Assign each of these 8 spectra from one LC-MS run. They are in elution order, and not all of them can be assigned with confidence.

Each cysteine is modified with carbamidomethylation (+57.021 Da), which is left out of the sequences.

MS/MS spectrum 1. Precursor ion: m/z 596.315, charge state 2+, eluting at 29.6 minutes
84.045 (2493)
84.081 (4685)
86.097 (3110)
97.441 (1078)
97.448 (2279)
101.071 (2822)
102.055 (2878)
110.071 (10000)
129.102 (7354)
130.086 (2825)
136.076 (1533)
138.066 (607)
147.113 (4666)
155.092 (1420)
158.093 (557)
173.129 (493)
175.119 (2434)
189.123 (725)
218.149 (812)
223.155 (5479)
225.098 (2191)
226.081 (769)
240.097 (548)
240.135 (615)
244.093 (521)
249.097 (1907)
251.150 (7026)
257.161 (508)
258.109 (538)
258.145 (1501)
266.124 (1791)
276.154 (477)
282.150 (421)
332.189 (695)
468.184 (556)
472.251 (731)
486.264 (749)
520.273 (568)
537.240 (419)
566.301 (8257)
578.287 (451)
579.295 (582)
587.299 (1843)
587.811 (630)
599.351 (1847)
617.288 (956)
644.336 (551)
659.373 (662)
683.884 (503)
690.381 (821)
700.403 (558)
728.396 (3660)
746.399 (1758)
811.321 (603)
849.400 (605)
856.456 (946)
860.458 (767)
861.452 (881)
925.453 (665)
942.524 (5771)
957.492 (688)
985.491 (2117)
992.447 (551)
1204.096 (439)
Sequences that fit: no peptide assigned

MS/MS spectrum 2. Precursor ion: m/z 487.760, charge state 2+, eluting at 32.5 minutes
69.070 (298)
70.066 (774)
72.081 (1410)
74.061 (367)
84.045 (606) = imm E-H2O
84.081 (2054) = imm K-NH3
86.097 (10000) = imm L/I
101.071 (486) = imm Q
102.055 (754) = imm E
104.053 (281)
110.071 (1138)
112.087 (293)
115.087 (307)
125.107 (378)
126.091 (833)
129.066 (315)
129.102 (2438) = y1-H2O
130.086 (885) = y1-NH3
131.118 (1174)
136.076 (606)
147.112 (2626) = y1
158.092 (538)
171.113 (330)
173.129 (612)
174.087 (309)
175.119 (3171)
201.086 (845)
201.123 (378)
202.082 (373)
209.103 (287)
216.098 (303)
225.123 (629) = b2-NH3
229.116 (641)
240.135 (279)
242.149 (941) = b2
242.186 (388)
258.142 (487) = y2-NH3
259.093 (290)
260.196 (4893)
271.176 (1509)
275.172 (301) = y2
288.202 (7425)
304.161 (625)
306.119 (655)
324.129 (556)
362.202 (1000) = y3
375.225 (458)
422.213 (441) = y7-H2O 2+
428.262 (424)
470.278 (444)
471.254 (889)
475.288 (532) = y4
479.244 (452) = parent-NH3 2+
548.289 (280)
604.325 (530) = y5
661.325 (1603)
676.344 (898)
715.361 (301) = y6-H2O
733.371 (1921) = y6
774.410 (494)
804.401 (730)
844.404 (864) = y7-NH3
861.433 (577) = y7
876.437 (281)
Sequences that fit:
* IQEEISQK (99%)
Monoisotopic mass: 973.5080 Da; Bonds covered: 7 of 7

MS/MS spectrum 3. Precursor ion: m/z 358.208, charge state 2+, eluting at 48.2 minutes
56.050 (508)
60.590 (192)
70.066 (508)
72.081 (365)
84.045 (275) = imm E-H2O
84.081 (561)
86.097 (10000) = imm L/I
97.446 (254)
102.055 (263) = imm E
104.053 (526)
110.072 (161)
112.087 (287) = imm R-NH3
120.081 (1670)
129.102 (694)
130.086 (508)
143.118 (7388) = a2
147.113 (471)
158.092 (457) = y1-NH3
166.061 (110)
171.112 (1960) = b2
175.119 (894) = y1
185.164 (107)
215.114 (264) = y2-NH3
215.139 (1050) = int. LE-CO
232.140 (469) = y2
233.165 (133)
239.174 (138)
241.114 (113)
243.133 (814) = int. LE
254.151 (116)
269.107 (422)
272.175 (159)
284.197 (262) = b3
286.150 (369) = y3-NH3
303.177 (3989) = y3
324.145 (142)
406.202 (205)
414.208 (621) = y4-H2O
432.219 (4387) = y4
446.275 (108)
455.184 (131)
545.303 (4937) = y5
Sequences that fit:
* GLLEAGR (80%)

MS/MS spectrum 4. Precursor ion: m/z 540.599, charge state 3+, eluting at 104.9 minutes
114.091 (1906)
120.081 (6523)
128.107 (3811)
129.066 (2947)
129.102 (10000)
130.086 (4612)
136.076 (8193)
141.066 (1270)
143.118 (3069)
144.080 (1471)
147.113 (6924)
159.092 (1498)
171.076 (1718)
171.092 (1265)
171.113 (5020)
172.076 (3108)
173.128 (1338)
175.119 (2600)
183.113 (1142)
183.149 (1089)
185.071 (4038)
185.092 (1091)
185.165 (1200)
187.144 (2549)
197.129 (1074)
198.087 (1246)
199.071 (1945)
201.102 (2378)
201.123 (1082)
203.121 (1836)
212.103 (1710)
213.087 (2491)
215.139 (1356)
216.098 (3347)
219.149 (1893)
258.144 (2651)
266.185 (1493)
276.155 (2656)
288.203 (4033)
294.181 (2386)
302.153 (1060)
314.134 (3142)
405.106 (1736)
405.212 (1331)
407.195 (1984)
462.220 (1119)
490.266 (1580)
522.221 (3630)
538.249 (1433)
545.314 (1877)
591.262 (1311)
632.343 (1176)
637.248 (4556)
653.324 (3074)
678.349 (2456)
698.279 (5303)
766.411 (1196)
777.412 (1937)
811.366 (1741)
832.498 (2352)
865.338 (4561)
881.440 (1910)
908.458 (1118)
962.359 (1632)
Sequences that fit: not identified

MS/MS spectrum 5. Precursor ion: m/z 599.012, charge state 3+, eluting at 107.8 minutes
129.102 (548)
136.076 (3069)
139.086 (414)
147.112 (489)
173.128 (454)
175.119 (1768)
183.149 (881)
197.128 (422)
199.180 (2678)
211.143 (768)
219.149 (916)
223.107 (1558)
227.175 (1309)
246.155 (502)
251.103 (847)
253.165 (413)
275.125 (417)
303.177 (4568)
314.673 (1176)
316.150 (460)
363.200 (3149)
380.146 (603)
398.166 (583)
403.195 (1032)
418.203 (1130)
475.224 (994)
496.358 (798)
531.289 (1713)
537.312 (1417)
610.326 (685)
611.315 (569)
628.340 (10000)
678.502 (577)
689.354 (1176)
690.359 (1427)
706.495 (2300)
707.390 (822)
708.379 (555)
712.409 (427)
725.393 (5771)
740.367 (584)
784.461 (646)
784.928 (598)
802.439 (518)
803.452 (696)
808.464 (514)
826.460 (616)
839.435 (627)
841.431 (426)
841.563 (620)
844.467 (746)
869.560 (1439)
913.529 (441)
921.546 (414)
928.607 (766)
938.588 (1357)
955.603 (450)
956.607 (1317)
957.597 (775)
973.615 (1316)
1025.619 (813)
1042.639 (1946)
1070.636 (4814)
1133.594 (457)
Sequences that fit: no peptide assigned

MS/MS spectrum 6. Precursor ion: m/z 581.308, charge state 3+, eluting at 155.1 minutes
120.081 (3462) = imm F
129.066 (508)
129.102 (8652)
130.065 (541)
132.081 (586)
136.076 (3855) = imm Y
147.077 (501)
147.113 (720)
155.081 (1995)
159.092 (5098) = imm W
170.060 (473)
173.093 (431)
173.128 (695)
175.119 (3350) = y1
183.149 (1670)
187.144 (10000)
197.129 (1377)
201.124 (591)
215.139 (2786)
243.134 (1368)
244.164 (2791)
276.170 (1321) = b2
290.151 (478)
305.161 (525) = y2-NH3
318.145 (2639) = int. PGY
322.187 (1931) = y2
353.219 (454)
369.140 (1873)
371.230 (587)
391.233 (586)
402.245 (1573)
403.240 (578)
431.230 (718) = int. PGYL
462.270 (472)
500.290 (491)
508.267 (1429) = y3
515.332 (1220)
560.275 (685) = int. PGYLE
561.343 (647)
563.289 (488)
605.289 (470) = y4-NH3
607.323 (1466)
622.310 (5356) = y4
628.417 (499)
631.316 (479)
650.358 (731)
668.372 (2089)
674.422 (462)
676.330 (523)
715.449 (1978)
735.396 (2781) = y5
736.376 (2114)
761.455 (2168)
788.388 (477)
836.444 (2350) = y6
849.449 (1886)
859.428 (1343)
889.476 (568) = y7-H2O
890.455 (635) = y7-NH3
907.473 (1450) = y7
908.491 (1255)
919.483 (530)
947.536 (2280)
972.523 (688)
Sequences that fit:
* FKPGYLEATLNWFR (99%)
Monoisotopic mass: 1740.8988 Da; Bonds covered: 8 of 13

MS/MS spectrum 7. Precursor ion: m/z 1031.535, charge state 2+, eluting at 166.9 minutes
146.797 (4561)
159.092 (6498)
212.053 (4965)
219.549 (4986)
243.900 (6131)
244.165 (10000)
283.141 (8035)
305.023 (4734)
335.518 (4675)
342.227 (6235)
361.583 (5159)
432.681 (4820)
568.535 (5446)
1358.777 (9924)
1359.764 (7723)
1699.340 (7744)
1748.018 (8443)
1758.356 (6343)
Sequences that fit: none found

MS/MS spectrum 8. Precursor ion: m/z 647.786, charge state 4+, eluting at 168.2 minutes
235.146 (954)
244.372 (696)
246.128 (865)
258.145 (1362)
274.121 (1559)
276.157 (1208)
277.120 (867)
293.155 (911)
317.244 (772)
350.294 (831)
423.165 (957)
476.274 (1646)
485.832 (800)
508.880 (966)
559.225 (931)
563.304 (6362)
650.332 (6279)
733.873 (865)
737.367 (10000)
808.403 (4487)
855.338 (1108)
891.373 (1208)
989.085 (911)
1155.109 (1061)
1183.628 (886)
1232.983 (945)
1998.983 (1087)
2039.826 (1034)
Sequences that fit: no reliable match

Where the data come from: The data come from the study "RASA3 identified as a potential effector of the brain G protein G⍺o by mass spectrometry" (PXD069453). The sample under study is from Mus musculus. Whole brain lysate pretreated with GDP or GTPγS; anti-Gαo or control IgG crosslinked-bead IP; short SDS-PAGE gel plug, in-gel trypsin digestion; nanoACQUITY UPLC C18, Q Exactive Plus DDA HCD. Sample details: material: whole brain lysate immunoprecipitate; treatment: control IgG IP; extract: gel plug in-gel tryptic digest. The proteins had been digested by trypsin. Note that the data were acquired on Q Exactive Plus with HCD fragmentation.